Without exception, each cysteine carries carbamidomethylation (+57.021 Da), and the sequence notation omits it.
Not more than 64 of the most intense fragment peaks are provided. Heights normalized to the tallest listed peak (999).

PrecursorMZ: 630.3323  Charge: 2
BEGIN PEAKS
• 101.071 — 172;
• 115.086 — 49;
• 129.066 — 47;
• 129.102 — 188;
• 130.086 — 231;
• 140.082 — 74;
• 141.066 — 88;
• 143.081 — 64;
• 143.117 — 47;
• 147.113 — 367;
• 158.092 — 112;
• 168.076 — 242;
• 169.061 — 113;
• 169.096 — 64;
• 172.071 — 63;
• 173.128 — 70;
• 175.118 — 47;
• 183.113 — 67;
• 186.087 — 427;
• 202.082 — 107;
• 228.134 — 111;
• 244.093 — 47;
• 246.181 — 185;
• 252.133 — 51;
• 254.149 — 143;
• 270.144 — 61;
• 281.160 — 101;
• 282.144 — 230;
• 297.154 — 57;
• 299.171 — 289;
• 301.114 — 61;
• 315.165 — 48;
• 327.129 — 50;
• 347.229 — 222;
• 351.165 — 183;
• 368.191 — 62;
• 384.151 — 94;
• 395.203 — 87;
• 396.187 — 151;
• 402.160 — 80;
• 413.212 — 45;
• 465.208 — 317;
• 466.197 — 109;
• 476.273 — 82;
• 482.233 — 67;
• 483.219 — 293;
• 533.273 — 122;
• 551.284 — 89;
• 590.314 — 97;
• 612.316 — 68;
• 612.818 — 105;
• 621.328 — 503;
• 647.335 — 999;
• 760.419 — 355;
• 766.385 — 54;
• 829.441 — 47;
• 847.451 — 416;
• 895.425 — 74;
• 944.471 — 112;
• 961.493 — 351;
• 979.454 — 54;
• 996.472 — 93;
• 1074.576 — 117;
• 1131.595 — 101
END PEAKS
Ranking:
1. QGLNSIGNETVK, probability 0.99
Formula: C52H90N16O20
Precursor error: -1.3 ppm
Share of listed intensity explained: 77%
Backbone bonds with an ion: 11 of 11
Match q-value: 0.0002
Source protein: Photosystem II 10 kDa polypeptide, chloroplastic (D9Q98_000259, A0A9D4Z1N8)
Observed mass: 1258.650 Da
Order taken from the database: none
Peak assignments: y1 147.113, y2 246.181, y3 347.229, y4 476.273, y5 590.314, y6 647.335, y7 760.419, y8 847.451, y9 961.493, y10 1074.576, y11 1131.595, b2 186.087, b3 299.171, b4 413.212, y1-H2O 129.102, y1-NH3 130.086, y6-H2O^2 315.165, y8-H2O 829.441, y9-NH3 944.471, b2-H2O 168.076, b2-NH3 169.061, b3-H2O 281.160, b3-NH3 282.144, b4-H2O 395.203, b4-NH3 396.187, b5-H2O 482.233, b5-NH3 483.219, b8-H2O 766.385, b9-H2O 895.425, b10-H2O 996.472, a1 101.071, a2 158.092, precursor-H2O^2 621.328, int(GN) 172.071, int(NS) 202.082, int(LN) 228.134, int(NE) 244.093, int(GNE) 301.114, int(GNET) 402.160

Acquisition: Organism(s): Chlorella vulgaris. Pellets bead-homogenised in TRIS/NaCl/TCEP buffer with CHAPS rinse; acetone precipitation, TCEP reduction, iodoacetamide alkylation, trypsin digestion, C18 stage-tip desalting; nano-LC reversed-phase C18 245 min gradient on Q Exactive, DDA Top10 HCD, label-free. Sample conditions: material: whole cells; treatment: spark discharge; extract: pellet; time: directly processed. For digestion, trypsin was used. Run on Q Exactive, fragmented with HCD.